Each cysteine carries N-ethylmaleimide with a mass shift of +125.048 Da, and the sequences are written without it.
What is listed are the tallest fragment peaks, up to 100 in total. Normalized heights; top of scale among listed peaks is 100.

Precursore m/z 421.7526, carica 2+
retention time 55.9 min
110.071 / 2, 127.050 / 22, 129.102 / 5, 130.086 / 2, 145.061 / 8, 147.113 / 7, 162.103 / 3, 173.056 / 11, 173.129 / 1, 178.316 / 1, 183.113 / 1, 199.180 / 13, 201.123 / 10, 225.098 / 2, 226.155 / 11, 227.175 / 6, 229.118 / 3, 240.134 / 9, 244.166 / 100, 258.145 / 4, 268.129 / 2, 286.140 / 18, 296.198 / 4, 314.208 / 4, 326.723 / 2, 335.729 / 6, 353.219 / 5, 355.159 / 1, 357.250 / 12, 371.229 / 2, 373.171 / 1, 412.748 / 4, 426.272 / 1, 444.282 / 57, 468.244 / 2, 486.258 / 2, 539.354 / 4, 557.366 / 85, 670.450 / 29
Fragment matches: {"147.113": "y1 +K", "244.166": "y2 +P", "357.250": "y3 +L", "444.282": "y4 +S", "557.366": "y5 +L", "670.450": "y6 +I", "335.729": "y6++", "173.056": "b2 +GD", "286.140": "b3 +I", "486.258": "b5 +LS", "129.102": "y1-H2O", "130.086": "y1-NH3", "226.155": "y2-H2O", "426.272": "y4-H2O", "539.354": "y5-H2O", "326.723": "y6-H2O++", "268.129": "b3-H2O", "468.244": "b5-H2O", "145.061": "a2", "258.145": "a3", "412.748": "precursor-H2O++", "173.129": "LS-CO internal", "183.113": "LS-H2O internal", "199.180": "IL-CO internal", "201.123": "LS internal", "227.175": "IL internal", "229.118": "DI internal", "296.198": "ILS-H2O internal", "314.208": "ILS internal"}
Interpretation: GDILSLPK (confidence 99%)
Elemental formula: C38H67N9O12
Monoisotopic mass: 841.4909 Da
Explained intensity: 90%
Bond coverage: 6 of 7
Observed mass: 841.491 Da

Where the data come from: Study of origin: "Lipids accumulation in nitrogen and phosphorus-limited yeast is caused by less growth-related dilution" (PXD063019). Organisms in this study: Yarrowia lipolytica and Rhodotorula toruloides. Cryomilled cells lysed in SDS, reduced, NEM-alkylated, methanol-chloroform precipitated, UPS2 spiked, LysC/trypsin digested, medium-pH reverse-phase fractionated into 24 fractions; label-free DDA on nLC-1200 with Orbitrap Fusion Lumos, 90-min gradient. Experimental condition: strain: IFO0880; material: cells; method: label-free data-dependent acquisition, Orbitrap Fusion Lumos. Digested with trypsin. Spectra were acquired by HCD fragmentation.